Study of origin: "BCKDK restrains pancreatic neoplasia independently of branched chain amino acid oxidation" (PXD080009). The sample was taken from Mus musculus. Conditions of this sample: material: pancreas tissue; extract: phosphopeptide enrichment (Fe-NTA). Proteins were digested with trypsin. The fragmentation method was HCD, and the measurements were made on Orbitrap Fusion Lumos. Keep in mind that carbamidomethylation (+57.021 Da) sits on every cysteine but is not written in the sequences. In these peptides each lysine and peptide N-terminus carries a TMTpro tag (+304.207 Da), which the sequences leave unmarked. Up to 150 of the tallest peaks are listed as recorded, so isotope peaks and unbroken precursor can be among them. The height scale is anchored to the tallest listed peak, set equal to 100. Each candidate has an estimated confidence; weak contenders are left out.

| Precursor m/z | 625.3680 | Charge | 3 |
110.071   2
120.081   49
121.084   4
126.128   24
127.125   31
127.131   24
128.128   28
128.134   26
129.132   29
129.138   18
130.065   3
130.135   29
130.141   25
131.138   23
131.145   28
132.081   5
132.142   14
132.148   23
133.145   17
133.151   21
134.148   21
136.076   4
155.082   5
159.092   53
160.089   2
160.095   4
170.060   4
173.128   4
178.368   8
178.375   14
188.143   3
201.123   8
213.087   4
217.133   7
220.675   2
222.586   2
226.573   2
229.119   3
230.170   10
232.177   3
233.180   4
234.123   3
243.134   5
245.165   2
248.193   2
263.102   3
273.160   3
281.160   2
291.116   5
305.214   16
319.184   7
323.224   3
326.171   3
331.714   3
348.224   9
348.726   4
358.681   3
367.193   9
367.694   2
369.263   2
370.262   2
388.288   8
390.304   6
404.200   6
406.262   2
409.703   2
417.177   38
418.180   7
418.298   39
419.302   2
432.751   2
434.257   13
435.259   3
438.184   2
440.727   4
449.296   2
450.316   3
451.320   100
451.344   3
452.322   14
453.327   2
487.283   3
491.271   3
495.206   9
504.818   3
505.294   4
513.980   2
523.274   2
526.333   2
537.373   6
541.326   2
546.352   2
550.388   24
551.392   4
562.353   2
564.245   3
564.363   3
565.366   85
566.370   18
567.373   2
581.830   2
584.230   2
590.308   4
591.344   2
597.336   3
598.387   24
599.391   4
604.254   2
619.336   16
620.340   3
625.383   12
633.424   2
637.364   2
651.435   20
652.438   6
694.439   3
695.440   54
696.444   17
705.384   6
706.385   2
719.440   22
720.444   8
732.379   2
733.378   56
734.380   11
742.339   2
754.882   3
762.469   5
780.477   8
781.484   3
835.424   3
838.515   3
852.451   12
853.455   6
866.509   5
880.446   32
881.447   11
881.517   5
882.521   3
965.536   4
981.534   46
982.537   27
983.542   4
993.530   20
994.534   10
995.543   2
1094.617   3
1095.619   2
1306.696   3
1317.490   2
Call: LFPGFDLETVK, confident
Modifications: only the fixed ones; Formula: C77[13C]14H142N14[15N]4O23; Calculated mass: 1873.0846 Da; Precursor error: -1.3 ppm; Intensity explained: 61%; Bonds covered: 9 of 10; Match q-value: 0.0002; From protein: Asparagine synthetase [glutamine-hydrolyzing] (Asns, Q61024); Location: 222-232; Protein's organism: Mus musculus; Neutral mass: 1873.082 Da
Interpreted peaks: 120.081: immonium F; 121.084: immonium F+i; 126.128: reporter; 127.125: reporter; 127.131: reporter; 128.128: reporter; 128.134: reporter; 129.132: reporter; 129.138: reporter; 130.135: reporter; 130.141: reporter; 131.138: reporter; 131.145: reporter; 132.142: reporter; 132.148: reporter; 133.145: reporter; 133.151: reporter; 134.148: reporter; 155.082: PG internal; 173.128: TV-CO internal; 201.123: TV internal; 229.119: DL internal; 243.134: LE internal; 263.102: FD internal; 305.214: tag ion; 390.304: a1; 417.177: PGFD internal; 418.180: PGFD internal+i; 418.298: b1; 419.302: b1+i; 451.320: y1; 452.322: y1+i; 453.327: y1+2i; 537.373: a2; 550.388: y2; 551.392: y2+i; 565.366: b2; 566.370: b2+i; 567.373: b2+2i; 633.424: y3-H2O; 651.435: y3; 652.438: y3+i; 719.440: b4; 720.444: b4+i; 762.469: y4-H2O; 780.477: y4; 781.484: y4+i; 838.515: a5; 866.509: b5; 981.534: b6; 982.537: b6+i; 983.542: b6+2i; 1094.617: b7; 1095.619: b7+i; 1306.696: b9-H2O
Further peaks fit a co-eluting peptide: EANNFLWPFK (3+, m/z 625.35): 505.294: b2; 598.387: y2; 619.336: b3; 695.440: y3; 733.378: b4; 880.446: b5; 881.517: y4; 993.530: b6